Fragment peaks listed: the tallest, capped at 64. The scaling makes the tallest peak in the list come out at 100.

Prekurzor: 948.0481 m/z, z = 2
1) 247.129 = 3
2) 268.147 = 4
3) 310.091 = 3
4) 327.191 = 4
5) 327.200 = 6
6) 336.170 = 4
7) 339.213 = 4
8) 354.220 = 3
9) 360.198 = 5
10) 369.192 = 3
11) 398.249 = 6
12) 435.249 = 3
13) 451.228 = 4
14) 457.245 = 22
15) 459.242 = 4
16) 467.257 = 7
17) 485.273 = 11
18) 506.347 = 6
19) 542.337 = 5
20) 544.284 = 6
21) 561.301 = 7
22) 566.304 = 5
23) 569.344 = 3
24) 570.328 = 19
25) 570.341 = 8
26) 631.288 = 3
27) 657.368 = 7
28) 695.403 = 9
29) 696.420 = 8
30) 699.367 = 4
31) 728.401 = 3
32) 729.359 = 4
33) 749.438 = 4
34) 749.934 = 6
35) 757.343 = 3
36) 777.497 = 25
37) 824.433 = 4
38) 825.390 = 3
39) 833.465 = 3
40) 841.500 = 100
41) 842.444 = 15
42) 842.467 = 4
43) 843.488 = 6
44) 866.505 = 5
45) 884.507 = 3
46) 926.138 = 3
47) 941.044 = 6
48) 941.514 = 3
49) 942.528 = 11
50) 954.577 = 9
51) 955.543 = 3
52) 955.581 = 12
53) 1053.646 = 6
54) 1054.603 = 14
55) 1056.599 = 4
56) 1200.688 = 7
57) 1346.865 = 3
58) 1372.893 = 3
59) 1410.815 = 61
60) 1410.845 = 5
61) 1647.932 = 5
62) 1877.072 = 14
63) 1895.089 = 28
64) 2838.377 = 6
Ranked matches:
1. VINASPIM[Oxidation]VIPPLVLM[Oxidation]R (strong)
Modifications: oxidation on M8 and oxidation on M16 | Error: +1.7 ppm | Protein match: Sideroflexin fsf1 (fsf1, O13793) | Taxon: Schizosaccharomyces pombe | Order not fixed by the main ion series: V1-N3, P6-I7, P11-R17
Peak labels: 327.200 b3; 360.198 int. IM[Oxidation]V; 457.245 int. PIM[Oxidation]V; 467.257 b5-18; 485.273 b5; 570.328 int. PIM[Oxidation]VI; 695.403 b7; 749.438 y13^2; 749.934 y13^2+i; 777.497 y7-64; 824.433 b8-18; 833.465 y15-17^2; 841.500 y7; 842.444 b8; 941.514 b9; 954.577 y8; 1053.646 y9; 1054.603 b10; 1200.688 y10; 1410.815 y12; 1895.089 prec

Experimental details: The material is from Schizosaccharomyces pombe 927. Anti-cMyc immunoprecipitation from mitochondria (Mg2+), short SDS-PAGE migration, Coomassie staining, in-gel trypsin digestion; nanoElute C18 Aurora column 100 min gradient, timsTOF Pro PASEF DDA, m/z 100-1700. The sample: material: mitochondria; extract: anti-cMyc immunoprecipitate. The proteins had been digested by trypsin. For these measurements the instrument was timsTOF Pro.